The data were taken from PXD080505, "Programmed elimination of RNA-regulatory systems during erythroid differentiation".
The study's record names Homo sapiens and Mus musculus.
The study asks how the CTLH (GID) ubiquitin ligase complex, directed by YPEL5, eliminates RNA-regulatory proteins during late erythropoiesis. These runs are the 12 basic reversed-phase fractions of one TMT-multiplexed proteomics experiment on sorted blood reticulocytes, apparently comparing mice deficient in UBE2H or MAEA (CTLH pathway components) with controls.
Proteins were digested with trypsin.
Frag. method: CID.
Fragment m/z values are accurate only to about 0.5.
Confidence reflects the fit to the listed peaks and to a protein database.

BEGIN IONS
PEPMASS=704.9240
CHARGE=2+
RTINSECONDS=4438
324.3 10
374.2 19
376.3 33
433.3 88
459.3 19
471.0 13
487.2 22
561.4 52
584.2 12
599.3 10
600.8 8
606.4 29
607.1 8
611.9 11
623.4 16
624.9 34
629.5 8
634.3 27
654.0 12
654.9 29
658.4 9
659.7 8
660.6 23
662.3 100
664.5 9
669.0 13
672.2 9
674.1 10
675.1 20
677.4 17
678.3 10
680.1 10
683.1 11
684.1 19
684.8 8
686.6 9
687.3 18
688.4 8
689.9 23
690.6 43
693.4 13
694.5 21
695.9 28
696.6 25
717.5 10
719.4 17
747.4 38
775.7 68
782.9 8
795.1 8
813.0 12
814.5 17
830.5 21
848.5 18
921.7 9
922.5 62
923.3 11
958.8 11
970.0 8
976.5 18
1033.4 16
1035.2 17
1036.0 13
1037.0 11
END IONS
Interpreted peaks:
376.3: y1 +K(tmt)
433.3: y2 +G
561.4: y3 +Q
662.3: y4 +T
775.7: y5 +L
922.5: y6 +F
623.4: y9++ +PIL
374.2: b3 +YPI
487.2: b4 +L
634.3: b5 +F
747.4: b6 +L
848.5: b7 +T
976.5: b8 +Q
830.5: b7-H2O
459.3: a4
695.9: precursor-H2O++
923.3: y6 isotope
Assignment: YPILFLTQGK(tmt) (99%)
Calculated monoisotopic mass: 1407.8329 Da
Precursor error: +0.4 ppm
Bond coverage: 8 of 9
Precursor neutral mass: 1407.833 Da
Order not shown by the fragments: P2-I3